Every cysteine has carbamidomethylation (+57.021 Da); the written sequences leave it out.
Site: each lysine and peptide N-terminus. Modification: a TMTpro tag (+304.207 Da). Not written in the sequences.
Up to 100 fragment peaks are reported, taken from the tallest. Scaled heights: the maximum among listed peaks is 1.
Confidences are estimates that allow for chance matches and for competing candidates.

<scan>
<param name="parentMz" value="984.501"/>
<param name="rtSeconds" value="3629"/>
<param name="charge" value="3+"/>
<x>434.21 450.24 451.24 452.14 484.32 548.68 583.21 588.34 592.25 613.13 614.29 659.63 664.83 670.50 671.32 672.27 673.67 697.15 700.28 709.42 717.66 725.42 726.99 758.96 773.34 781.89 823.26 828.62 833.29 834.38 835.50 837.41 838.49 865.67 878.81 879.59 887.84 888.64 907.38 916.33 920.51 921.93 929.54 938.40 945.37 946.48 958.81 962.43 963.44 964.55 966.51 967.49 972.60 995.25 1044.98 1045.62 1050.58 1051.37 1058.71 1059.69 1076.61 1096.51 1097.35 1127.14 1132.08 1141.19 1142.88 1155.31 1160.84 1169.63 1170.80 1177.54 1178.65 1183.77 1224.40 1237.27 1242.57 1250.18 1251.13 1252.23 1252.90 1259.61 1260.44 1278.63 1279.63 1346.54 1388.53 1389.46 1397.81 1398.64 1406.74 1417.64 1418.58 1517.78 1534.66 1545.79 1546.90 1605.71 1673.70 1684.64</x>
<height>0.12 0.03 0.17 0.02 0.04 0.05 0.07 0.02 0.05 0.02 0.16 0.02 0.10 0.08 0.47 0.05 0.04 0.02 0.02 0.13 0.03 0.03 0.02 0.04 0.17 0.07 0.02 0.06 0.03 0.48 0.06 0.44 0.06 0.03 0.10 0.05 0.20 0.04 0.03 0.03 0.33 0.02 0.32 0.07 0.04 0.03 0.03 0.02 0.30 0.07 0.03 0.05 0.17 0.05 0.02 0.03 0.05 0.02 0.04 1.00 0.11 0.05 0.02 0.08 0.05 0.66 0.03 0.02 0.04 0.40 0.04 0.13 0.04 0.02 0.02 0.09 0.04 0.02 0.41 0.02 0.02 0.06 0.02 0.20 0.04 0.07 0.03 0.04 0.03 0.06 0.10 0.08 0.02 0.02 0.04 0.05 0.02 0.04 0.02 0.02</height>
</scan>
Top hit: EPGHLEESYAQQTTLEYGYK [99%]
Explained intensity: 75%; Taxon: Homo sapiens; Observed mass: 2950.481 Da; Order taken from the database: P2-G3, L5-E6
Identified fragments: 434.21 b1 | 451.24 y1 | 452.14 y1 13C | 548.68 b7++ | 588.34 b3 | 592.25 b8++ | 614.29 y2 | 664.83 b9-H2O++ | 671.32 y3 | 672.27 y3 13C | 709.42 b10++ | 725.42 b4 | 773.34 b11++ | 834.38 y4 | 835.50 y4 13C | 837.41 b12++ | 878.81 b13-H2O++ | 887.84 b13++ | 929.54 b14-H2O++ | 938.40 b14++ | 963.44 y5 | 964.55 y5 13C | 967.49 b6 | 1059.69 b16++ | 1076.61 y6 | 1096.51 b7 | 1097.35 b7 13C | 1141.19 b17++ | 1169.63 b18++ | 1177.54 y7 | 1178.65 y7 13C | 1251.13 b19++ | 1259.61 y19++ | 1278.63 y8 | 1279.63 y8 13C | 1346.54 b9 | 1406.74 y9 | 1417.64 b10 | 1418.58 b10 13C | 1534.66 y10 | 1545.79 b11 | 1546.90 b11 13C | 1605.71 y11 | 1673.70 b12

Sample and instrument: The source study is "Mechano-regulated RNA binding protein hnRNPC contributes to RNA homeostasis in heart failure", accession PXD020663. Biological source: Homo sapiens. The proteins had been digested by trypsin. Acquisition details: instrument Orbitrap Fusion Lumos, fragmentation CID. Fragment masses are of low resolution, good to about 0.5 m/z.